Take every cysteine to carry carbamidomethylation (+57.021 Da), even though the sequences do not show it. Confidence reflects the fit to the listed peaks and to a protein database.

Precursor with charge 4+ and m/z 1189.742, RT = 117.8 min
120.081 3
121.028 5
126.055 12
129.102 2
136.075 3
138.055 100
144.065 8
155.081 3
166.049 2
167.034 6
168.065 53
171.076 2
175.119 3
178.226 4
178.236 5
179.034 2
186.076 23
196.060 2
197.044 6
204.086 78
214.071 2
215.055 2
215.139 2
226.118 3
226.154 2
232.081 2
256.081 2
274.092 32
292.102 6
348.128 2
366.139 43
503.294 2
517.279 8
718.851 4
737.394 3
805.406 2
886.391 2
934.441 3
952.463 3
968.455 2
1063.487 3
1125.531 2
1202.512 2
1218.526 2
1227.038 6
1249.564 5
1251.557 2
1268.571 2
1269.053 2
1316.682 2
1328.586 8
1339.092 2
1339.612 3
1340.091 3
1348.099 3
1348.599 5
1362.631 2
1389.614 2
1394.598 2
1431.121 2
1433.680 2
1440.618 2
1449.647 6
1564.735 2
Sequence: ELPGVCNETMMALWEECKPCLK, glycosylated (about 2061 Da of glycan, composition uncertain), good, 90%
Neutral mass: 4754.939 Da
Peak labels:
120.081 3 ?
121.028 5 ?
126.055 12 ?
129.102 2 y1-H2O
136.075 3 ?
138.055 100 oxonium HexNAc fragment
144.065 8 oxonium HexNAc fragment
155.081 3 int. PG
166.049 2 ?
167.034 6 ?
168.065 53 oxonium HexNAc-2H2O
171.076 2 ?
175.119 3 ?
178.226 4 ?
178.236 5 ?
179.034 2 ?
186.076 23 oxonium HexNAc-H2O
196.060 2 ?
197.044 6 ?
204.086 78 oxonium HexNAc
214.071 2 ?
215.055 2 ?
215.139 2 a2
226.118 3 ?
226.154 2 int. KP
232.081 2 ?
256.081 2 ?
274.092 32 ?
292.102 6 ?
348.128 2 ?
366.139 43 oxonium HexHexNAc
503.294 2 ?
517.279 8 y4
718.851 4 ?
737.394 3 ?
805.406 2 y6
886.391 2 ?
934.441 3 y7
952.463 3 ?
968.455 2 ?
1063.487 3 y8
1125.531 2 ?
1202.512 2 ?
1218.526 2 b20^2
1227.038 6 y20^2
1249.564 5 y9
1251.557 2 ?
1268.571 2 ?
1269.053 2 ?
1316.682 2 ?
1328.586 8 ?
1339.092 2 ?
1339.612 3 ?
1340.091 3 ?
1348.099 3 Y0^2
1348.599 5 Y0^2 13C
1362.631 2 y10
1389.614 2 ?
1394.598 2 ?
1431.121 2 ?
1433.680 2 y11
1440.618 2 ?
1449.647 6 Y1^2
1564.735 2 y12

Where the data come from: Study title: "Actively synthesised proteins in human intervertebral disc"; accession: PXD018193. Sample: Homo sapiens. The study examines newly synthesised proteins in human intervertebral disc tissue to compare young (scoliosis surgery) and aged degenerated discs. Nucleus pulposus and annulus fibrosus explants were cultured ex vivo with heavy arginine and lysine so that only newly made proteins carry the label. Sample details: material: annulus fibrosus; treatment: ex vivo explant culture with heavy arginine and lysine in hypoxia (1% oxygen); time: 7 days; medium: arginine- and lysine-free alpha-MEM with 10% dialysed FBS, Arg6 and Lys4. Protein digestion was performed with trypsin. The instrument was Orbitrap Fusion Lumos, and the fragmentation method was HCD.